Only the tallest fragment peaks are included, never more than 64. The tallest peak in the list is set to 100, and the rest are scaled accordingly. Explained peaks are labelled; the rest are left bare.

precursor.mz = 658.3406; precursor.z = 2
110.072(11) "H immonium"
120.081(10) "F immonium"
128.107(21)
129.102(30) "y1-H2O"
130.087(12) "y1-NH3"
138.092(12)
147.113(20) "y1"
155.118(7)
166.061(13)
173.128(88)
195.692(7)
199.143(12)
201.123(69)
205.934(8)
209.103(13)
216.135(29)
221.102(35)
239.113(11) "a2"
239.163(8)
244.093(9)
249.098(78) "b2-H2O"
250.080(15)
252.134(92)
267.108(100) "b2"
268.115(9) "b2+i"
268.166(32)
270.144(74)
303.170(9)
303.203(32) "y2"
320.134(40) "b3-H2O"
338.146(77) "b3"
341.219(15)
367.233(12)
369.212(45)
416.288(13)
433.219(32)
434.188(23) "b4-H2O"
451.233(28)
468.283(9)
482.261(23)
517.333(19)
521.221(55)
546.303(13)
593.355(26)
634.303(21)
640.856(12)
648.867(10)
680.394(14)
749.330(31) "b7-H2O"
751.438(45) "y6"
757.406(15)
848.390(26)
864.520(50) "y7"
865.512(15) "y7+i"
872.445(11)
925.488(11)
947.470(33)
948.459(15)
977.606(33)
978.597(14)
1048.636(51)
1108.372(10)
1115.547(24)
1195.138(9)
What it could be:
1) [+42.0106]-HSANIDSFVRK	99%
Modifications: acetylation on the N-terminus
Formula: C57H90N18O18
Monoisotopic mass: 1314.6680 Da
Precursor error: -1.1 ppm
Intensity explained: 34%
Measured neutral mass: 1314.667 Da
Order not fixed by the main ion series: H1-S2, D6-V9

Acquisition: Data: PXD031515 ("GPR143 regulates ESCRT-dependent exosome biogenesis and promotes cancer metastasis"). Organism of origin: Homo sapiens. The spectra were recorded on Q Exactive.